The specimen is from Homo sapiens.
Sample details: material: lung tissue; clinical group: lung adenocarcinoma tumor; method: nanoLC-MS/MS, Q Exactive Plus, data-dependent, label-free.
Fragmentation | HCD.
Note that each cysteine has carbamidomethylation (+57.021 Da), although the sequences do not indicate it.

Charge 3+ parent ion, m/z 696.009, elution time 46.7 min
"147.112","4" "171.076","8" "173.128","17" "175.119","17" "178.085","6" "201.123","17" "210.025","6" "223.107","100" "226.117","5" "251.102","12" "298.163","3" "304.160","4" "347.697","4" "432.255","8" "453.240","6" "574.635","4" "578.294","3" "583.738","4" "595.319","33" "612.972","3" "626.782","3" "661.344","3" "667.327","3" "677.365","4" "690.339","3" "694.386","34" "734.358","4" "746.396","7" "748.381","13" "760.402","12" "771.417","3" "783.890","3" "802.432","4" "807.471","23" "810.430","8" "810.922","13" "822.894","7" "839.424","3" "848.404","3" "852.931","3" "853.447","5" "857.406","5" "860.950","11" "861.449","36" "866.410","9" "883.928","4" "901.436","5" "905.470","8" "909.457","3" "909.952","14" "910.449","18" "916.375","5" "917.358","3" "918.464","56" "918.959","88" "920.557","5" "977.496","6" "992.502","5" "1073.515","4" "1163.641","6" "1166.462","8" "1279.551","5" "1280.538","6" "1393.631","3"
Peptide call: SYNTQ(deam)GRDNELLVYKER 0.60 or SYN(deam)TQGRDNELLVYKER 0.35
Species: Homo sapiens
Neutral mass: 2085.005 Da
Peak annotations for the first candidate:
m/z 175.119: y1
m/z 223.107: a2
m/z 251.102: b2
m/z 298.163: y4++
m/z 304.160: y2
m/z 347.697: y5++
m/z 432.255: y3
m/z 578.294: y4-NH3
m/z 583.738: b10++
m/z 595.319: y4
m/z 677.365: y5-NH3
m/z 690.339: precursor-NH3+++
m/z 694.386: y5
m/z 746.396: y12++
m/z 807.471: y6
m/z 810.922: y13++
m/z 852.931: y14-NH3++
m/z 861.449: y14++
m/z 909.457: y15-H2O++
m/z 909.952: y15-NH3++
m/z 910.449: y15-NH3++ isotope
m/z 918.464: y15++
m/z 918.959: y15++ isotope
m/z 920.557: y7
m/z 1163.641: y9
m/z 1166.462: b10
m/z 1279.551: b11